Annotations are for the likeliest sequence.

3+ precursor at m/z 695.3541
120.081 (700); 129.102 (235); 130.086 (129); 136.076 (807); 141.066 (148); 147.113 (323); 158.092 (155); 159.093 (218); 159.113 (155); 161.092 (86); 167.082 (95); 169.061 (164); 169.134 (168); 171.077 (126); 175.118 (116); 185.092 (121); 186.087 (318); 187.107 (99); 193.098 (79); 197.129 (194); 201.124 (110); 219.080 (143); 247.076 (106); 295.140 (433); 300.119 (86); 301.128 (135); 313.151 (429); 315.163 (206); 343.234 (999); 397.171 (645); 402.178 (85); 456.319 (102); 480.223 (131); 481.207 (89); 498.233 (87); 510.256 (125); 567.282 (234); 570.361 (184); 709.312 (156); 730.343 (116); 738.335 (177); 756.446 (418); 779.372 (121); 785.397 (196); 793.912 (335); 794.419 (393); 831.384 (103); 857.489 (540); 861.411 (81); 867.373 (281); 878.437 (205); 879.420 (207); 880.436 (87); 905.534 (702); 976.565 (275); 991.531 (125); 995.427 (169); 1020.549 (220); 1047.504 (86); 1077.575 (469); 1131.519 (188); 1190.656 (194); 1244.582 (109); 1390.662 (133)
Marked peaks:
343.23 → y3
136.08 → immonium Y
397.17 → internal-PPSD
857.49 → y7
1077.58 → y9
295.14 → internal-PSQ-H2O
313.15 → internal-PSQ
756.45 → y6
794.42 → y14++ isotope
793.91 → y14++
147.11 → y1
186.09 → b2
129.10 → y1-H2O
567.28 → internal-PPSDLG
1020.55 → y8
159.09 → immonium W
785.40 → y14-NH3++
197.13 → internal-PV
1190.66 → y10
570.36 → y5
169.13 → internal-PV-CO
169.06 → b2-NH3
158.09 → a2
301.13 → internal-WN
480.22 → b5-H2O
130.09 → y1-NH3
510.26 → internal-PPSDL
185.09 → internal-PS
779.37 → b8
456.32 → y4
167.08 → internal-PS-H2O
481.21 → b5-NH3
498.23 → b5
300.12 → internal-PSD
402.18 → internal-TWN
Sequence: ANPSQPPSDLGYTWNIPVK (very high)
Mods: none
Calculated monoisotopic mass: 2083.0375 Da
Explained intensity: 64%
Bonds covered: 12 of 18
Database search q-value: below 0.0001

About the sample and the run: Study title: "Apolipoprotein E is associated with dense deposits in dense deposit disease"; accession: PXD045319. Sample organism: Homo sapiens. Experimental condition: material: laser-microdissected glomeruli (FFPE kidney biopsy). Proteins were subjected to digestion with trypsin.